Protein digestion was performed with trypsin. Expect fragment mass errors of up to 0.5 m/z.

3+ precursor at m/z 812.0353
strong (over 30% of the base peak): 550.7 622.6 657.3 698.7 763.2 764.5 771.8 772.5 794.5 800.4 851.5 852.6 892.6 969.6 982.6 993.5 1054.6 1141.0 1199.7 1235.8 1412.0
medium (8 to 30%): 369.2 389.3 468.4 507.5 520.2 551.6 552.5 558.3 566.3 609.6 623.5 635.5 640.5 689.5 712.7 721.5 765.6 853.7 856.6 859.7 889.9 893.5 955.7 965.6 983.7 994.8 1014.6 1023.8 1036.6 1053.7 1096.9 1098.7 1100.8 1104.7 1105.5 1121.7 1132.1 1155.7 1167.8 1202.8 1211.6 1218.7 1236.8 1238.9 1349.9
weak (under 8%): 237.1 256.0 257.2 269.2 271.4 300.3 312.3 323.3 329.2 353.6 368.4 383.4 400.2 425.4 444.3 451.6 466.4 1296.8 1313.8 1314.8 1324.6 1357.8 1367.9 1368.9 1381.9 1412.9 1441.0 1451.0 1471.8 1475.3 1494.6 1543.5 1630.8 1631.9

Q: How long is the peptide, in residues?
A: Residues: 21.

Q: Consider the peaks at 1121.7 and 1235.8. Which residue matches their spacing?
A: The peaks are 114.1 apart, matching asparagine (N) with residue mass 114.0.

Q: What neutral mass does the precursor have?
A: Subtract 1.00728 from the m/z and multiply the result by 3: 2433.084 Da.

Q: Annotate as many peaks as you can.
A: b6++ = 329.2, y3+ = 389.3, y4+ = 520.2, b10++ = 550.7, b5+ = 558.3, y10-H2O++ = 609.6, y5+ = 635.5, b6+ or b12++ = 657.3, b13-H2O++ = 712.7, b13++ = 721.5, y6+ or b14-H2O++ = 763.2, b14++ = 771.8, y15++ = 889.9, y7+ = 892.6, y7+ isotope = 893.5, y8+ = 993.5, b18-H2O++ = 1014.6, b18++ = 1023.8, b10+ = 1100.8, y9+ = 1121.7, b11+ = 1199.7, y10+ = 1235.8, y10+ isotope = 1236.8, b12+ = 1313.8, b12+ isotope = 1314.8

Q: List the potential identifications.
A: MGHMTVLTNDVNQTEQDMYAK(+8) (confident, 99%)

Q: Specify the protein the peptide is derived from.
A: N5-carboxyaminoimidazole ribonucleotide synthase (purK, Q99V32), residues 349 to 369.